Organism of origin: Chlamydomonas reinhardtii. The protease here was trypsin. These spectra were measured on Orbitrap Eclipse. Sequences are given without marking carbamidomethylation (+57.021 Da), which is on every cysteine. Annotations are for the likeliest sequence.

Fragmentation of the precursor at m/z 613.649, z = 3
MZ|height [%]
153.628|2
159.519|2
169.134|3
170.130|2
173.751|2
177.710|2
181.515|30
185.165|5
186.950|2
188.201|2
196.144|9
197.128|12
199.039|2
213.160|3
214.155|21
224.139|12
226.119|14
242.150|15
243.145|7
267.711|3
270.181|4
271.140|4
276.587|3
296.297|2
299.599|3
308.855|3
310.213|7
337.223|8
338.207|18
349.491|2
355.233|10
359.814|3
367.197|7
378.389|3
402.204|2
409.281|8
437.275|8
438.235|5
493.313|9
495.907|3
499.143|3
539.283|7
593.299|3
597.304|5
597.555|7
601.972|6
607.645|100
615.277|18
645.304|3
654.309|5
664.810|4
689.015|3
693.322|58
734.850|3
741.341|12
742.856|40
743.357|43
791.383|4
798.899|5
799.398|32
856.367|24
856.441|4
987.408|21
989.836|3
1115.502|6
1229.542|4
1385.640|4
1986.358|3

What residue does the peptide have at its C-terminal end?
Lysine, K.

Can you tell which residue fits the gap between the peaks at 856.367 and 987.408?
gap=131.041; residue=methionine (M); residue mass=131.040

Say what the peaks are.
367.20 y3
438.24 y4
539.28 y5
654.31 y6
741.34 y7
856.37 y8
987.41 y9
1115.50 y10
1229.54 y11
615.28 y11++
664.81 y12++
1385.64 y13
693.32 y13++
742.86 y14++
799.40 y15++
242.15 b2
355.23 b3
224.14 b2-H2O
337.22 b3-H2O
338.21 b3-NH3
437.28 b4-NH3
493.31 b5-H2O
214.16 a2
607.65 prec-H2O+++
185.17 int IV-CO
213.16 int IV
243.15 int NK
270.18 int IVG
271.14 int GVN
743.36 y14++ isotope

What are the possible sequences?
#1 QLIVGVNKMDSDTAGYK [near certain, 99%]